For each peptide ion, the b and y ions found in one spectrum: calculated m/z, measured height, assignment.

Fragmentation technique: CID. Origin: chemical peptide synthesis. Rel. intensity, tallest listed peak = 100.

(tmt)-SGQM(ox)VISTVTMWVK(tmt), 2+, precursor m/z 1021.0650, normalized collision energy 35
376.276	100	y1
475.344	50	y2
502.282	50	b3
661.423	100	y3
893.512	50	y5
948.502	50	b7
992.580	100	y6
1180.660	100	y8
1665.854	50	b13

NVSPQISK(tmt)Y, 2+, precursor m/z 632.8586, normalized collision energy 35
214.119	4	b2
301.151	2	b3
482.787	36	y6^2
526.262	31	b5
539.339	2	y2
542.322	100	b8^2
575.837	1	y8^2
626.371	7	y3
639.346	1	b6
726.378	1	b7
739.455	3	y4
867.514	2	y5
964.567	15	y6
1051.599	8	y7

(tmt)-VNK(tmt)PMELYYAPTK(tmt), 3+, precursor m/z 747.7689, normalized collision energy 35
287.692	4	y3^2
329.239	2	b1
376.276	13	y1
400.773	9	b3^2
443.282	3	b2
477.323	6	y2
514.820	5	b5^2
574.376	100	y3
579.341	49	b6^2
635.883	43	b7^2
645.413	39	y4
672.857	1	y9^2
717.415	68	b8^2
721.384	5	y10^2
798.947	97	b9^2
800.539	7	b3
808.477	36	y5
834.465	92	b10^2
900.013	3	y11^2
933.515	2	b12^2
957.034	10	y12^2
971.540	15	y6
1084.624	7	y7
1157.675	2	b6
1213.667	1	y8
1270.759	1	b7
1433.823	1	b8
1441.760	2	y10
1596.886	2	b9
1667.923	3	b10

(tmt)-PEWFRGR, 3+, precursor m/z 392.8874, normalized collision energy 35
175.119	5	y1
232.140	12	y2
268.159	3	y4^2
327.223	2	b1
361.198	100	y5^2
425.720	2	y6^2
456.266	82	b2
473.261	9	b5^2
501.772	26	b6^2
535.310	1	y4
642.345	13	b3
789.413	2	b4

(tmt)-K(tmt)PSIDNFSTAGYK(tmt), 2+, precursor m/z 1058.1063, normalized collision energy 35
376.276	14	y1
539.339	6	y2
558.798	2	y8^2
587.428	77	b1
596.361	21	y3
667.398	13	y4
674.387	3	b8^2
716.370	1	y11^2
724.911	1	b9^2
760.430	1	b10^2
768.445	8	y5
771.513	3	b3
788.940	5	b11^2
855.477	13	y6
870.472	4	b12^2
884.597	5	b4
999.624	78	b5
1002.546	8	y7
1113.667	6	b6
1116.589	75	y8
1231.616	13	y9
1260.735	7	b7
1344.700	4	y10
1347.767	4	b8
1431.732	3	y11
1448.815	4	b9
1519.852	7	b10
1528.785	100	y12
1576.874	3	b11
1739.937	8	b12

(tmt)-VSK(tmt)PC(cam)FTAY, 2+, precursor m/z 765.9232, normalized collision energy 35
329.239	10	b1
416.271	3	b2
501.234	4	y4
515.810	13	b5^2
589.344	31	b6^2
639.868	100	b7^2
661.265	20	y5
675.386	65	b8^2
758.318	7	y6
773.529	12	b3
1115.576	5	y7
1177.680	3	b6
1202.608	22	y8

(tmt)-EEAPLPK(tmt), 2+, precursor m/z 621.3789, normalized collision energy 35
359.213	17	b1
376.276	100	y1
377.755	17	y5^2
442.276	1	y6^2
473.328	96	y2
488.255	49	b2
559.292	60	b3
586.413	10	y3
656.345	10	b4
683.465	54	y4
754.502	33	y5
769.429	41	b5
866.482	74	b6
883.545	19	y6

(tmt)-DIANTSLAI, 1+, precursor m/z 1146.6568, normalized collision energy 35
345.197	4	b1
458.281	8	b2
529.318	10	b3
643.361	13	b4
744.409	17	b5
831.441	27	b6
944.525	58	b7
1015.562	100	b8

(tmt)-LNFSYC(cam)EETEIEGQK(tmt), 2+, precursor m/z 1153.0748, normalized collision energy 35
343.254	8	b1
376.276	32	y1
457.297	32	b2
504.334	11	y2
561.356	100	y3
604.366	34	b3
646.333	3	y9^2
690.398	68	y4
691.398	59	b4
803.482	68	y5
807.880	2	y11^2
851.396	4	y12^2
854.461	39	b5
924.930	4	y13^2
932.525	32	y6
981.951	3	y14^2
1014.492	33	b6
1033.573	80	y7
1143.534	18	b7
1162.615	20	y8
1272.577	66	b8
1291.658	36	y9
1373.625	27	b9
1451.689	51	y10
1502.667	70	b10
1614.752	42	y11
1615.751	61	b11
1701.784	49	y12
1744.794	64	b12
1801.815	9	b13
1848.852	19	y13
1929.874	22	b14
1962.895	30	y14

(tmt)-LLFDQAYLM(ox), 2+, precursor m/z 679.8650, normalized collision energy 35
279.137	38	y2
343.254	2	b1
442.201	16	y3
456.338	3	b2
513.238	6	y4
603.407	5	b3
641.296	3	y5
718.434	3	b4
756.323	4	y6
846.492	9	b5
903.392	2	y7
917.529	40	b6
1016.476	2	y8
1080.593	100	b7
1193.677	82	b8